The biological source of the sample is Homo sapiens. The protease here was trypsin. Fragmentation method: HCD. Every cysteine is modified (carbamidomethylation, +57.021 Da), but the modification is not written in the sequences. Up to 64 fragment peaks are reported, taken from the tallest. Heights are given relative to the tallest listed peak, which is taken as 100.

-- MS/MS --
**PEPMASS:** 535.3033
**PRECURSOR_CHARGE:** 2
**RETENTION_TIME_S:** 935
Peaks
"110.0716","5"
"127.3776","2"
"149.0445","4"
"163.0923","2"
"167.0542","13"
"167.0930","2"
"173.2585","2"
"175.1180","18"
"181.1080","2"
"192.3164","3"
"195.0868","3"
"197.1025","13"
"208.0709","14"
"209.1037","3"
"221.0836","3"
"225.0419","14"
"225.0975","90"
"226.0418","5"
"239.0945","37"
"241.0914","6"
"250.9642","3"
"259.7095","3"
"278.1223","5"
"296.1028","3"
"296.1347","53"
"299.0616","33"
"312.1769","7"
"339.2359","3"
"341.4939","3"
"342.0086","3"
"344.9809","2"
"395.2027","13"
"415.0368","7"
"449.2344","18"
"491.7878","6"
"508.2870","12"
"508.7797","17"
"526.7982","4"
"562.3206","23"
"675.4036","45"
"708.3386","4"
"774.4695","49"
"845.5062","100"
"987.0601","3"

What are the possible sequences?
SHAVLIHHR (prob. 0.99)

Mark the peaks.
175.1180 [y1+], 312.1769 [y2+], 449.2344 [y3+], 562.3206 [y4+], 675.4036 [y5+], 774.4695 [y6+], 845.5062 [y7+], 491.7878 [y8++], 225.0975 [b2+], 296.1347 [b3+], 395.2027 [b4+], 508.2870 [b5+], 278.1223 [b3-H2O+], 197.1025 [a2+], 181.1080 [internal HA-CO], 209.1037 [internal HA], 110.0716 [imm. H]

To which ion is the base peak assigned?
The signal at m/z 845.5062 is annotated y7+: the last 7 residues (AVLIHHR), charge 1+.